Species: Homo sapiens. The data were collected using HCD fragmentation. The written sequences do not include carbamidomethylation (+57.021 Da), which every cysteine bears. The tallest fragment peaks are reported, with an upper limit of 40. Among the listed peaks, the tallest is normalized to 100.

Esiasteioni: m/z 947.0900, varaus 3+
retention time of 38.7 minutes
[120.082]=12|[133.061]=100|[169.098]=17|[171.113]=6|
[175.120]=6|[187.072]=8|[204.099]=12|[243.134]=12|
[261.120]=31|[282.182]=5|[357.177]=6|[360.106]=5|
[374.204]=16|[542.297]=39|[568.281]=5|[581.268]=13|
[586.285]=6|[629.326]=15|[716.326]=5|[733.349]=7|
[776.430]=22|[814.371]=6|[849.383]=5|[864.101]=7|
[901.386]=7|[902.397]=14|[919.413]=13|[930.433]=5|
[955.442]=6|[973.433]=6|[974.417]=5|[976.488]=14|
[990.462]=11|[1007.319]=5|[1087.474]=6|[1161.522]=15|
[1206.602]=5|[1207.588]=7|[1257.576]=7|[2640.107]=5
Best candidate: LENTQFDAANGIDDEDSFNNSPALGAN [very high, 99%]
Modified residues: none
Molecular formula: C118H175N33O49
Monoisotopic mass: 2838.2216 Da
Error: +9.3 ppm
Backbone bonds with an ion: 13 of 26
Protein match: LIM domain-binding protein 1 (LDB1, Q86U70)
Protein positions: 361-387
Taxon: Homo sapiens
Precursor neutral mass: 2838.248 Da
Annotated peaks: imm F 120.08; y1 133.06; int. PA 169.10; int. GI 171.11; y2-NH3 187.07; y2 204.10; b2 243.13; y3 261.12; int. PAL 282.18; b3 357.18; int. DDE 360.11; y4 374.20; y6 542.30; b5-H2O 568.28; b5 586.29; y7 629.33; b6-NH3 716.33; b6 733.35; b8-NH3 902.40; b8 919.41; b9-NH3 973.43; b9 990.46; b10-NH3 1087.47; b11 1161.52; b12-NH3 1257.58